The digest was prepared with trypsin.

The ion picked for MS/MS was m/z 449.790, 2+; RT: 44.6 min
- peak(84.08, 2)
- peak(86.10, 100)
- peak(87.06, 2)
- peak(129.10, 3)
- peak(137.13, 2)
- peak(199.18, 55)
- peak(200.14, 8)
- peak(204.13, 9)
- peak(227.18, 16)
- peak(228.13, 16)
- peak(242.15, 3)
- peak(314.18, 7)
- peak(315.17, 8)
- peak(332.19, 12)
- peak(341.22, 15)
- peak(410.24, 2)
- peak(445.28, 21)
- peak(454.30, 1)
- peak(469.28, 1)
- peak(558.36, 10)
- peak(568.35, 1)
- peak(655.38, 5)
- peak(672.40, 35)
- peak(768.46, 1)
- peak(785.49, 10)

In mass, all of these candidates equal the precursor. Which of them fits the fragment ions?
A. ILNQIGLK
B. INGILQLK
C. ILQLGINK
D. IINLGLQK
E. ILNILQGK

ILNILQGK, choice E.

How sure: 99%
Annotation: 84.08: Imm-K-NH3 | 86.10: Imm-L/I | 87.06: Imm-N | 129.10: y1-H2O | 199.18: a2 | 200.14: internal-LN-CO | 204.13: y2 | 227.18: b2 | 228.13: internal-LN | 242.15: internal-LQ | 314.18: y3-H2O | 315.17: y3-NH3 | 332.19: y3 | 341.22: b3 | 445.28: y4 | 454.30: b4 | 469.28: internal-NILQ | 558.36: y5 | 655.38: y6-NH3 | 672.40: y6 | 768.46: y7-NH3 | 785.49: y7